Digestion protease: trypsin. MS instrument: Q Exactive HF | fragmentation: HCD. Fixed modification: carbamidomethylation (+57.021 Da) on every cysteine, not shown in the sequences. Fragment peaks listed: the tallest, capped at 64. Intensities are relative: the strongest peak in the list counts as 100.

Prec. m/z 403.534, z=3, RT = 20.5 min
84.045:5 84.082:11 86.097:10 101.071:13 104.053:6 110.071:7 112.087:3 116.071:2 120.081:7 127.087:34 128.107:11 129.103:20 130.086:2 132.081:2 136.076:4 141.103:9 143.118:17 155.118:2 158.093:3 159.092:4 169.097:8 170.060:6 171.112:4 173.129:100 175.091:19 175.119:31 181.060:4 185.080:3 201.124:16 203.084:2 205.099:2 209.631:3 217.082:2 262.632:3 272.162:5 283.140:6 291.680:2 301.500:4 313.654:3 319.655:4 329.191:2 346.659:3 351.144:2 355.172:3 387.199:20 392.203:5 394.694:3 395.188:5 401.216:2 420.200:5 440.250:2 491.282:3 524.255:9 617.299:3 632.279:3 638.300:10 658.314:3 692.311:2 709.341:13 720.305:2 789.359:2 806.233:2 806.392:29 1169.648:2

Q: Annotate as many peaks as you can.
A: 175.119 [y1]; 387.199 [y3]; 524.255 [y4]; 262.632 [y4(2+)]; 638.300 [y5]; 319.655 [y5(2+)]; 709.341 [y6]; 355.172 [y6(2+)]; 806.392 [y7]; 201.124 [b2]; 272.162 [b3]; 158.093 [y1-17]; 692.311 [y6-17]; 346.659 [y6-17(2+)]; 789.359 [y7-17]; 394.694 [y7-18(2+)]; 395.188 [y7-17(2+)]; 173.129 [a2]; 141.103 [int(PA-28)]; 143.118 [int(VA-28)]; 169.097 [int(PA)]; 171.112 [int(VA)]; 175.091 [int(AM-28)]; 203.084 [int(AM)]; 283.140 [int(PAN)]; 420.200 [int(PANH)]; 632.279 [int(PANHPD)]; 104.053 [imm M]; 110.071 [imm H]; 112.087 [imm R-17]

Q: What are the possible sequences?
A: TVAMPANHPDR (confidence 0.99)

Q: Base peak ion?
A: The ion a2 accounts for m/z 173.129: the first 2 residues (TV), charge 1+, minus CO.

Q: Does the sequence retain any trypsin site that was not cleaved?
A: There are none.